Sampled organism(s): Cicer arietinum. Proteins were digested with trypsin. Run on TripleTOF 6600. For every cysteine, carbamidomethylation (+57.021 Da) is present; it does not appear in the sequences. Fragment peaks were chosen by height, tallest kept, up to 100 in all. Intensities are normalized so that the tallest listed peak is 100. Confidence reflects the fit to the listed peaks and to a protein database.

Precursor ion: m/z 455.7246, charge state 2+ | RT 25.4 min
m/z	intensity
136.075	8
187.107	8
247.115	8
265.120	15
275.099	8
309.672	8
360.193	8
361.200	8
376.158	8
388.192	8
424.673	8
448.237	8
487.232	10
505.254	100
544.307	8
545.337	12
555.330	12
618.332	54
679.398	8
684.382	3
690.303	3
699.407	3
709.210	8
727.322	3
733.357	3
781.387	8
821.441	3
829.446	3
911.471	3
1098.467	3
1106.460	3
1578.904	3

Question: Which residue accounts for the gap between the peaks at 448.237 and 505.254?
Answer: Spacing 57.017 -> glycine (G), residue mass 57.021.

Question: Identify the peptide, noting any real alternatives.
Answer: EYLGSWR [99%]

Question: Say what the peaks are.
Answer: y4 (505.254), y5 (618.332), a2 (265.120), y4-H2O (487.232), imm. Y (136.075), b2-H2O (275.099), y5++ (309.672), y2 (361.200), b3-H2O (388.192), y3 (448.237), y6 (781.387)